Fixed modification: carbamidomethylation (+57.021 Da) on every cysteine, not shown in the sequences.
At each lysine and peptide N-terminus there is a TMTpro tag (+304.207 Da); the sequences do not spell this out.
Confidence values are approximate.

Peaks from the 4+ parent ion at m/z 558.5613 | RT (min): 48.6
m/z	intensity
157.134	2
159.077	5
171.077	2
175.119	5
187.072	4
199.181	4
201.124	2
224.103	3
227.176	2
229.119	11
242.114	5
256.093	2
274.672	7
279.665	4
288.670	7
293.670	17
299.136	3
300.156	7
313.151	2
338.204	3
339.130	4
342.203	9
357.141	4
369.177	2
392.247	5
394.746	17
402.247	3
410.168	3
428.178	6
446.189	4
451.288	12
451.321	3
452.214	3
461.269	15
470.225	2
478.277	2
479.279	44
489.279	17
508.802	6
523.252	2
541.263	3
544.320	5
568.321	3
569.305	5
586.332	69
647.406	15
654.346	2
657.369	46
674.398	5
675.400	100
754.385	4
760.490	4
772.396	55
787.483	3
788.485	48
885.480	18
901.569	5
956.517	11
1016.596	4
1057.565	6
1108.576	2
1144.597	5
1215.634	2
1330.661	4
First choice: SSPVIIDASTAIDAPSNLR (confident)
Formula: C90[13C]7H164N24[15N]2O33; Matched intensity: 83%; Bond coverage: 16 of 18; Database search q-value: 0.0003; Protein match: Fibronectin (Fn1, P11276); Residues: 1982-2000; Observed mass: 2230.216 Da
Annotated peaks:
| m/z | ion |
|---|---|
| 159.077 | internal-AS |
| 175.119 | y1 |
| 187.072 | internal-DA |
| 199.181 | internal-II-CO |
| 201.124 | internal-ID-CO |
| 227.176 | internal-II |
| 229.119 | internal-ID |
| 293.670 | y5 2+ |
| 299.136 | internal-PSN |
| 300.156 | internal-IDA |
| 342.203 | internal-IID |
| 392.247 | b1 |
| 402.247 | y3 |
| 451.288 | a2 |
| 461.269 | b2-H2O |
| 479.279 | b2 |
| 489.279 | y4 |
| 568.321 | y5-H2O |
| 569.305 | y5-NH3 |
| 586.332 | y5 |
| 647.406 | a4 |
| 657.369 | y6 |
| 675.400 | b4 |
| 754.385 | y7-H2O |
| 760.490 | a5 |
| 772.396 | y7 |
| 788.485 | b5 |
| 885.480 | y8 |
| 901.569 | b6 |
| 956.517 | y9 |
| 1016.596 | b7 |
| 1057.565 | y10 |
| 1144.597 | y11 |
| 1215.634 | y12 |
| 1330.661 | y13 |

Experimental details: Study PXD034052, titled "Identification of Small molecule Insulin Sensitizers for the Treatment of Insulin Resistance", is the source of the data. Species of origin: Mus musculus. The digesting enzyme was trypsin. Instrument and fragmentation method: Orbitrap Eclipse, HCD.